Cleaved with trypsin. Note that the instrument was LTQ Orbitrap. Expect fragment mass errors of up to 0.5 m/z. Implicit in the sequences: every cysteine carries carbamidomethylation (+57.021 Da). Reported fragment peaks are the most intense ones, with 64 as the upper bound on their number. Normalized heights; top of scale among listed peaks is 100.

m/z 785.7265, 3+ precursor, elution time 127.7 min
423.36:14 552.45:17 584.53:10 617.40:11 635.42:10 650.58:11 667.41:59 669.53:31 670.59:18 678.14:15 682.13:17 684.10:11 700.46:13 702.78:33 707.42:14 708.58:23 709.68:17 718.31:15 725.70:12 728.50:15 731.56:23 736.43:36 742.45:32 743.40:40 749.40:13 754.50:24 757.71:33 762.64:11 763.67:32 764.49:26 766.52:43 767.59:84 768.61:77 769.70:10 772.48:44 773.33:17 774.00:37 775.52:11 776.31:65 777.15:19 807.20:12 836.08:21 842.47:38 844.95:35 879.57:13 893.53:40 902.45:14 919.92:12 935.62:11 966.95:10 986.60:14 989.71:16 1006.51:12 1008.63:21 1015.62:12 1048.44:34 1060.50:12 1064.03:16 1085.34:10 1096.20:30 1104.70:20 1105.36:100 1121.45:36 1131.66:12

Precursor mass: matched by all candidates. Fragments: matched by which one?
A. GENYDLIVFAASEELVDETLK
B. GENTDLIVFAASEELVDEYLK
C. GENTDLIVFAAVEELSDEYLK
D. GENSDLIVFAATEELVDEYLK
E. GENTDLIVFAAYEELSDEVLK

Best fit: B

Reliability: secure
Peak annotations: b20++ at 1105.36, y5 at 667.41, y6 at 766.52, b17-H2O++ at 893.53, b7 at 743.40, b8 at 842.47, b16++ at 844.95, b19++ at 1048.44, y13++ at 757.71, b20-H2O++ at 1096.20, b16-H2O++ at 836.08, y8 at 1008.63, y4 at 552.45, b9 at 989.71, b17++ at 902.45, y3 at 423.36, y7 at 879.57, b11 at 1131.66, y14++ at 807.20, y16++ at 919.92, b10 at 1060.50, y12++ at 684.10, b18++ at 966.95, y19++ at 1085.34